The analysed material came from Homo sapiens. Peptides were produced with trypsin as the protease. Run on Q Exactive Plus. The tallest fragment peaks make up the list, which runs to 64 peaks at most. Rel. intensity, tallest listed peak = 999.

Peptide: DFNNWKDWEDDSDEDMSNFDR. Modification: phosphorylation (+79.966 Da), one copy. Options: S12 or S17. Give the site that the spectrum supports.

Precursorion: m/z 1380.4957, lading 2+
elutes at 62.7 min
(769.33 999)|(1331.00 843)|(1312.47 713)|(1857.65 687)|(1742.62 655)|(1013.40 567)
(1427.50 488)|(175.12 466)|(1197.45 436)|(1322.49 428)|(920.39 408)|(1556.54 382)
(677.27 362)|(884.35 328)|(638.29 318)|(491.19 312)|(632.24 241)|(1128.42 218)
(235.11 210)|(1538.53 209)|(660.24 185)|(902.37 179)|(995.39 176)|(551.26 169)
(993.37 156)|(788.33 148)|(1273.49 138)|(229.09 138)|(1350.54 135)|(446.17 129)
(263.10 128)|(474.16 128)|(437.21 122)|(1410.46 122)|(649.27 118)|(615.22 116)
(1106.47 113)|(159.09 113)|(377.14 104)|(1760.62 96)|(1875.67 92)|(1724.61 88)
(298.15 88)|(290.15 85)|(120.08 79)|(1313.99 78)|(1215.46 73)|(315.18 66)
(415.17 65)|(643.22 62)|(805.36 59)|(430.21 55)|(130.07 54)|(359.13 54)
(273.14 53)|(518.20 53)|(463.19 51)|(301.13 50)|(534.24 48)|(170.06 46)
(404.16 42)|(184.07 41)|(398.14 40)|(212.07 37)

What is seen for y6 at 769.33, y7 at 884.35 and y8 at 1013.40 fits S12 and does not fit S17. Modified at S12: DFNNWKDWEDDS[Phospho]DEDMSNFDR.

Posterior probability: 99%
What each peak is: 175.12 y1, 290.15 y2, 437.21 y3, 551.26 y4, 638.29 y5, 769.33 y6, 884.35 y7, 1013.40 y8, 1128.42 y9, 1410.46 y11, 263.10 b2, 377.14 b3, 491.19 b4, 677.27 b5, 805.36 b6, 920.39 b7, 1106.47 b8, 1350.54 b10, 995.39 y8-H2O, 1197.45 y10-H3PO4, 1312.47 y11-H3PO4, 1427.50 y12-H3PO4, 1556.54 y13-H3PO4, 1742.62 y14-H3PO4, 1857.65 y15-H3PO4, 993.37 y16-H3PO4++, 359.13 b3-H2O, 474.16 b4-NH3, 660.24 b5-NH3, 788.33 b6-NH3, 902.37 b7-H2O, 235.11 a2, 463.19 a4, 649.27 a5, 229.09 int NN, 301.13 int NW, 315.18 int WK, 415.17 int NNW, 430.21 int WKD, 120.08 immonium F, 159.09 immonium W